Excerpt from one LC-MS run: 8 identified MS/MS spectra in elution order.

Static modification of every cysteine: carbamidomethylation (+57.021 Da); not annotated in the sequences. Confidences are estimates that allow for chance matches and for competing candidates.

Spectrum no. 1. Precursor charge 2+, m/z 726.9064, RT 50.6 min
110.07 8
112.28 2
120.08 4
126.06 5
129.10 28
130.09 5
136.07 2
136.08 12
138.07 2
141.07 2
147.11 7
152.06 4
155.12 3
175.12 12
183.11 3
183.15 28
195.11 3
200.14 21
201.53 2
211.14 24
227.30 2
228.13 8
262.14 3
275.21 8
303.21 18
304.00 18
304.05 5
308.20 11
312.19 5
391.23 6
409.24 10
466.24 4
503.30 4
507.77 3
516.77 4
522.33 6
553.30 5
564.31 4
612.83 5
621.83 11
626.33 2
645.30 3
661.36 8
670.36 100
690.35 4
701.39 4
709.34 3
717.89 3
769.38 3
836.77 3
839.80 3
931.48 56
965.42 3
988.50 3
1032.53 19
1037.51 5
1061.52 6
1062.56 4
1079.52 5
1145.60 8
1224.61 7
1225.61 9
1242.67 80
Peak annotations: 175.12: y1, 303.21: y2, 503.30: y4, 931.48: y8, 466.24: y8++, 1032.53: y9, 516.77: y9++, 1145.60: y10, 1242.67: y11, 621.83: y11++, 670.36: y12++, 211.14: b2, 308.20: b3, 522.33: b5, 507.77: y9-H2O++, 564.31: y10-H2O++, 612.83: y11-H2O++, 661.36: y12-H2O++, 183.15: a2, 195.11: int(PP), 312.19: int(PLT), 409.24: int(PPLT)
Putative peptide: IPPLTPTTEAEKR (firm)
Mods: none
Chemical formula: C64H109N17O21
Intensity explained: 65%
Bond coverage: 8 of 12
Residues the ladder does not order: P6-E9, A10-E11

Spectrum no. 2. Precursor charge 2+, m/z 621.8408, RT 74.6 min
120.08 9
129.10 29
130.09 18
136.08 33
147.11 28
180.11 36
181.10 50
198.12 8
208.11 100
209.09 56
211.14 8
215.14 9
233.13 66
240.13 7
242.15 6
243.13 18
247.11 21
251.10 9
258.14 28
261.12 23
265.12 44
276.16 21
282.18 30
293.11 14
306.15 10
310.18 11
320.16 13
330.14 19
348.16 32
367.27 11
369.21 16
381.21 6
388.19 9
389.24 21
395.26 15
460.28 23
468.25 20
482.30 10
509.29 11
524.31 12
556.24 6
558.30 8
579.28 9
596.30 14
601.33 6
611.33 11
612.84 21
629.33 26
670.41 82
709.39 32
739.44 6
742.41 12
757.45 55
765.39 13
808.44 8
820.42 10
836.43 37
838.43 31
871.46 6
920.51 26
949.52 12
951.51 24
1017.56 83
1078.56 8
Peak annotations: 147.11: y1, 276.16: y2, 389.24: y3, 460.28: y4, 670.41: y6, 757.45: y7, 920.51: y8, 1017.56: y9, 509.29: y9++, 129.10: y1-H2O, 130.09: y1-NH3, 258.14: y2-H2O, 739.44: y7-H2O, 208.11: b2-H2O, 209.09: b2-NH3, 306.15: b3-NH3, 556.24: b5-NH3, 765.39: b7-H2O, 836.43: b8-H2O, 949.52: b9-H2O, 1078.56: b10-H2O, 198.12: a2, 612.84: p-H2O++, 211.14: int(PL), 215.14: int(IE-CO), 233.13: int(PY-CO), 243.13: int(IE), 251.10: int(YS), 261.12: int(PY), 282.18: int(PLA), 330.14: int(PYS-H2O), 348.16: int(PYS), 369.21: int(SPLA), 395.26: int(PLAI), 524.31: int(PLAIE), 558.30: int(PYSPL), 629.33: int(PYSPLA), 136.08: Imm-Y
Putative peptide: QPPYSPLAIEK (firm)
Mods: none
Chemical formula: C58H91N13O17
Intensity explained: 71%
Bond coverage: 8 of 10
Residues the ladder does not order: Q1-P2, P6-L7

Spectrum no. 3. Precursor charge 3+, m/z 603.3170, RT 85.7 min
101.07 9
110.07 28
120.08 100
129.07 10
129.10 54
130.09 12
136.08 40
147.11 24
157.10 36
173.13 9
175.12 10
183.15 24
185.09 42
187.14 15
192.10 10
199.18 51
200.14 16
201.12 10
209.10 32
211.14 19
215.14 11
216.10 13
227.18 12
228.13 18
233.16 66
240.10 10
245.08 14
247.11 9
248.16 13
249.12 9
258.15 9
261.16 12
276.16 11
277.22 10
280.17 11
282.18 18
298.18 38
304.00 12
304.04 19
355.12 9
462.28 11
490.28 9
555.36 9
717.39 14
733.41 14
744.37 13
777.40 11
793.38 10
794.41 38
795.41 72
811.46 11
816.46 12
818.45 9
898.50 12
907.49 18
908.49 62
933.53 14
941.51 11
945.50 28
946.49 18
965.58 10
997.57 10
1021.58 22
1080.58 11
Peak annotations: 147.11: y1, 276.16: y2, 733.41: y6, 933.53: y8, 227.18: b2, 129.10: y1-H2O, 130.09: y1-NH3, 258.15: y2-H2O, 199.18: a2, 101.07: Imm-Q, 120.08: Imm-F
Putative peptide: LIEQDEFSLSLKEEK (good)
Mods: none
Chemical formula: C80H130N18O29
Intensity explained: 24%
Bond coverage: 5 of 14
Residues the ladder does not order: E3-F7, S8-L9, S10-E13

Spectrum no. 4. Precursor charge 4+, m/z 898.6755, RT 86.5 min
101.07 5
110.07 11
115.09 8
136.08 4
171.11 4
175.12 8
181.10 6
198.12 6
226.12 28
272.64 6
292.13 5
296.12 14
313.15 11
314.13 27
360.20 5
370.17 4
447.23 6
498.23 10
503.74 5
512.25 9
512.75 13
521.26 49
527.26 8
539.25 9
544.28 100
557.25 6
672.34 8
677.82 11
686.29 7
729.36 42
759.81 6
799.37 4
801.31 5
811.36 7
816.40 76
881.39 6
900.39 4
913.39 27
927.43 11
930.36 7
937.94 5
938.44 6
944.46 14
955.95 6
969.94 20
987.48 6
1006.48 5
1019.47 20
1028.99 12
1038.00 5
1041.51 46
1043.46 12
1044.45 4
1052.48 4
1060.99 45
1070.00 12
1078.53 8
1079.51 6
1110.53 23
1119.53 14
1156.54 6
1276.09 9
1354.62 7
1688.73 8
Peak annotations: 175.12: y1, 360.20: y3, 447.23: y4, 544.28: y5, 272.64: y5++, 672.34: y6, 729.36: y7, 816.40: y8, 944.46: y9, 1041.51: y10, 521.26: y10++, 1156.54: y11, 1354.62: y13, 677.82: y13++, 292.13: b2, 557.25: b5, 686.29: b6, 801.31: b7, 930.36: b8, 759.81: b13++, 1688.73: b15, 913.39: b16++, 969.94: b17++, 1019.47: b18++, 1070.00: b19++, 1119.53: b20++, 1276.09: b23++, 527.26: y5-NH3, 799.37: y8-NH3, 927.43: y9-NH3, 512.25: y10-H2O++, 512.75: y10-NH3++, 1060.99: b19-H2O++, 1110.53: b20-H2O++, 171.11: int(VA), 198.12: int(PQ-CO), 226.12: int(PQ), 296.12: int(PTD-H2O), 313.15: int(PQS), 314.13: int(PTD), 370.17: int(PQSG), 498.23: int(PQSGQ), 539.25: int(PTDPQ), 101.07: Imm-Q, 110.07: Imm-H, 136.08: Imm-Y
Putative peptide: YQAGHEDEIM[+15.9949]AQEVAHIVTVPTDPQSGQPSGQR (firm)
Mods: oxidation on M10
Chemical formula: C151H235N45O55S
Intensity explained: 87%
Bond coverage: 22 of 32
Residues the ladder does not order: Y1-Q2, A3-H5, I9-E13, V14-A15, P21-T22, G31-Q32

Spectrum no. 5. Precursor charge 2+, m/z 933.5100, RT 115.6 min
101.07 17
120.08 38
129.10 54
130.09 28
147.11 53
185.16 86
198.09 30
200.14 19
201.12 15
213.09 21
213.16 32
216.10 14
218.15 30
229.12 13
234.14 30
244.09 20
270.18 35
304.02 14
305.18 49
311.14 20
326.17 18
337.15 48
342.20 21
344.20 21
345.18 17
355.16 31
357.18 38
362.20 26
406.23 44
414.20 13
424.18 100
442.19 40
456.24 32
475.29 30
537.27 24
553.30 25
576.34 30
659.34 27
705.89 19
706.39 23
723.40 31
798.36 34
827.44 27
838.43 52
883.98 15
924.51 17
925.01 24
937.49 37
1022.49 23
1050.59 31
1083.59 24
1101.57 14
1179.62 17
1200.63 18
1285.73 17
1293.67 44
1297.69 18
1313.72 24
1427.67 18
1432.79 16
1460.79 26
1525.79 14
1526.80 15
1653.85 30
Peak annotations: 147.11: y1, 218.15: y2, 305.18: y3, 406.23: y4, 553.30: y5, 1083.59: y9, 1297.69: y11, 705.89: y12++, 1525.79: y13, 1653.85: y15, 827.44: y15++, 883.98: y16++, 213.16: b2, 270.18: b3, 456.24: b5, 1200.63: b11, 1313.72: b12, 1460.79: b13, 129.10: y1-H2O, 130.09: y1-NH3, 200.14: y2-H2O, 201.12: y2-NH3, 185.16: a2, 1285.73: a12, 1432.79: a13, 924.51: p-H2O++, 244.09: int(GAD), 344.20: int(LFT-H2O), 357.18: int(IGAD), 362.20: int(LFT), 120.08: Imm-F, 706.39: y12++ M+1, 925.01: p-H2O++ M+1, 1526.80: y13 M+1
Putative peptide: VIGADIVDRFNLFTSAK (firm)
Mods: none
Chemical formula: C85H136N22O25
Intensity explained: 53%
Bond coverage: 13 of 16
Residues the ladder does not order: V7-D8, R9-N11

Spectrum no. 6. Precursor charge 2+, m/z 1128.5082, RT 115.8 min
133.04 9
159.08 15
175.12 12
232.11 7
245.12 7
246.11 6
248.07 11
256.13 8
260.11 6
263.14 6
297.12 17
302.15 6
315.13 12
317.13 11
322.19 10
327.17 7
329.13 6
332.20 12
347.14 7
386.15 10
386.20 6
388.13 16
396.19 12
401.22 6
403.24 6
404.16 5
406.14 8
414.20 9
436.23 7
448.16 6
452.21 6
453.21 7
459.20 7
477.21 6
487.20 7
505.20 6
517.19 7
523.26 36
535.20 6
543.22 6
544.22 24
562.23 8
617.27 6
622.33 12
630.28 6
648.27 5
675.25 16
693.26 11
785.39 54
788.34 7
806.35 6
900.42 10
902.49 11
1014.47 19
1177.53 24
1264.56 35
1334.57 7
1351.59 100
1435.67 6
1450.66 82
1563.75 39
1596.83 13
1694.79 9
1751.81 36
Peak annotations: 175.12: y1, 322.19: y2, 436.23: y3, 523.26: y4, 622.33: y5, 785.39: y6, 900.42: y7, 1014.47: y8, 1177.53: y9, 1264.56: y10, 1351.59: y11, 1450.66: y12, 1563.75: y13, 1694.79: y14, 1751.81: y15, 159.08: b2, 246.11: b3, 406.14: b4, 505.20: b5, 562.23: b6, 693.26: b7, 806.35: b8, 1334.57: y11-NH3, 388.13: b4-H2O, 487.20: b5-H2O, 544.22: b6-H2O, 675.25: b7-H2O, 788.34: b8-H2O, 477.21: a5, 232.11: int(CV-CO), 248.07: int(SC), 260.11: int(CV), 302.15: int(GMI), 317.13: int(CVG), 329.13: int(SCV-H2O), 347.14: int(SCV), 401.22: int(VGMI), 404.16: int(SCVG), 133.04: Imm-C(cam)
Putative peptide: SASCVGMIVSSYNDYVSNFR (firm)
Mods: only the fixed ones
Chemical formula: C96H146N26O33S2
Intensity explained: 78%
Bond coverage: 18 of 19
Residues the ladder does not order: S1-A2

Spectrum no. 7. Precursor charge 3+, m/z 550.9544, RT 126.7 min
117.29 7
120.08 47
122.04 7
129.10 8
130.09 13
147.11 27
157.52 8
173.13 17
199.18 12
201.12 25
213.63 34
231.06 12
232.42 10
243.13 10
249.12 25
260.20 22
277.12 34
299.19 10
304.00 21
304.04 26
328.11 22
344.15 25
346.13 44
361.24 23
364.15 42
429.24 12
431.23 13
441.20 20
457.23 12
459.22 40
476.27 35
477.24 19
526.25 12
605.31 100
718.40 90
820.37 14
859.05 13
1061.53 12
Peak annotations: 147.11: y1, 260.20: y2, 361.24: y3, 476.27: y4, 605.31: y5, 718.40: y6, 1061.53: y9, 277.12: b2, 364.15: b3, 477.24: b4, 820.37: b7, 129.10: y1-H2O, 130.09: y1-NH3, 249.12: a2, 173.13: int(SL-CO), 201.12: int(SL), 231.06: int(DD), 243.13: int(IE), 328.11: int(EDT-H2O), 344.15: int(IDD), 346.13: int(EDT), 457.23: int(LIDD), 120.08: Imm-F
Putative peptide: FESLIDDLIEDTIK (firm)
Mods: none
Chemical formula: C74H119N15O27
Intensity explained: 73%
Bond coverage: 11 of 13
Residues the ladder does not order: F1-E2

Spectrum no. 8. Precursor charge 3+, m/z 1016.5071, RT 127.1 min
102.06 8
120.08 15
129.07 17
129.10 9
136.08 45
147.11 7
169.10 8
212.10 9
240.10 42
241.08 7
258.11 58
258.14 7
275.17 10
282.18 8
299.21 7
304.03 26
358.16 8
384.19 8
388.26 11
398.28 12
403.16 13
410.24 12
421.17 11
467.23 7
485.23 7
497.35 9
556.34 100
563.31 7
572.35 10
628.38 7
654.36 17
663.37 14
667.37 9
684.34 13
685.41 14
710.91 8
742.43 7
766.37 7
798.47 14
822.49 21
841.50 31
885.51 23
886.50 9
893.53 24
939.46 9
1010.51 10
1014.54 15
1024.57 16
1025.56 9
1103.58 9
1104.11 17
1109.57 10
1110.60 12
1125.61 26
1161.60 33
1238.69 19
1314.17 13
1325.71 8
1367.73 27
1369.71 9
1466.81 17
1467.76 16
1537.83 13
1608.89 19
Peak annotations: 147.11: y1, 275.17: y2, 388.26: y3, 556.34: y5, 798.47: y7, 885.51: y8, 1014.54: y9, 1161.60: y10, 1314.17: y23++, 258.11: b2, 421.17: b3, 129.10: y1-H2O, 258.14: y2-NH3, 667.37: y6-H2O, 240.10: b2-H2O, 241.08: b2-NH3, 403.16: b3-H2O, 102.06: a1, 1010.51: p-H2O+++, 169.10: int(PA), 282.18: int(PAL), 410.24: int(PALQ), 120.08: Imm-F, 136.08: Imm-Y
Putative peptide: EQYPSQTLFHQAVEEVFESLEPALQK (good)
Mods: none
Chemical formula: C138H207N33O45
Intensity explained: 48%
Bond coverage: 10 of 25
Residues the ladder does not order: E1-Q2, P4-V16, L20-E21, P22-A23
Probably co-isolated: KGIVVMNVPTANTIAAVELTMAHLINAVR, 3+, precursor 1016.23. Ions: 299.21: b3, 398.28: b4, 497.35: b5, 572.35: y5, 628.38: b6, 742.43: b7, 822.49: y7, 893.53: y8, 1024.57: y9, 1125.61: y10, 1466.81: y13, 1608.89: y15

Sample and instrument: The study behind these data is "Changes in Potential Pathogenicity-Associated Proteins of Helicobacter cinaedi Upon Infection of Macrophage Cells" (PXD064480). Sample origin: Helicobacter cinaedi CCUG 18818 = ATCC BAA-847. Experimental condition: strain: ATCC BAA-847. Proteins were digested with trypsin. The mass spectrometer used for acquisition was Q Exactive HF.